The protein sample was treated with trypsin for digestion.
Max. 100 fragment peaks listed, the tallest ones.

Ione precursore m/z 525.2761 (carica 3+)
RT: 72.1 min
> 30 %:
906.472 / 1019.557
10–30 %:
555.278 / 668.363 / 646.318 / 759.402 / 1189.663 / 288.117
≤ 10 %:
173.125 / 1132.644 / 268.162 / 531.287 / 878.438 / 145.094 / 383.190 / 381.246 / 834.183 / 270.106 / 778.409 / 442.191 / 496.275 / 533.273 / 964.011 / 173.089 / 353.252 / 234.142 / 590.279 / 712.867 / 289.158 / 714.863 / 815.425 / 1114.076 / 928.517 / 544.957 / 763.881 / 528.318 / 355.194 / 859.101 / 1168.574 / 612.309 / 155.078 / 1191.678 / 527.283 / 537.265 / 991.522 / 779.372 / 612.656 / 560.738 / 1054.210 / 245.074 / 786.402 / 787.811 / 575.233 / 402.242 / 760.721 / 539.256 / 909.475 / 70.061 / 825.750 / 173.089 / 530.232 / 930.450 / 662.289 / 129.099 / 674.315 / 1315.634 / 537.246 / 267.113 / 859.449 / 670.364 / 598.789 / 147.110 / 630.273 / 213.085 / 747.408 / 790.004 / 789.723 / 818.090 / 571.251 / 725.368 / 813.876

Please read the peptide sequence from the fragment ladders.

Taking the precursor at m/z 525.2761 with its charge of 3+, we get a neutral mass of 1572.806 Da.

y ions: C-terminus first, starting mass water plus a proton (19.018):
y2 289.158: +270.140 = possibly N + R (order not shown)
y3 402.242: +113.084 = L/I
y4 531.287: +129.045 = E
y5 646.318: +115.031 = D
y6 759.402: +113.084 = L/I
y7 906.472: +147.070 = F
y8 1019.557: +113.085 = L/I
y9 1132.644: +113.087 = L/I
y10 1189.663: +57.019 = G
Gap from the last y ion to MH+: 384.15 = unidentified residues

The b ions, taken from the N-terminus, build up from a proton (1.007):
b2 173.089: +172.082 = possibly A + T (order not shown)
b3 288.117: +115.028 = D
b5 442.191: +154.074 = possibly G + P (order not shown)
b6 555.278: +113.087 = L/I
b7 668.363: +113.085 = L/I
b8 815.425: +147.062 = F
b9 928.517: +113.092 = L/I

Between the cleavages of b 288.117 and y 1189.663, by the precursor mass: 97.04 = P

Putting the steps together: [gap 172.082]DPGLLFLDEL[gap 270.140]. This is not a full sequence. L is written for L/I.

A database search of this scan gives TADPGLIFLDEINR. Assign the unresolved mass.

Gap 172.082 -> TA (172.085)
Gap 270.140 -> NR (270.144)
Peptide mass: 1572.815 Da (calculated).

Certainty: almost certain, 99%
Ions assigned:
* 173.089 = b2
* 213.085 = int. DP
* 270.106 = b3-H2O
* 288.117 = b3
* 289.158 = y2
* 383.190 = int. DPGL
* 402.242 = y3
* 442.191 = b5
* 527.283 = a6
* 528.318 = int. PGLIF
* 531.287 = y4
* 537.265 = b6-H2O
* 555.278 = b6
* 646.318 = y5
* 668.363 = b7
* 759.402 = y6
* 815.425 = b8
* 906.472 = y7
* 928.517 = b9
* 1019.557 = y8
* 1132.644 = y9
* 1189.663 = y10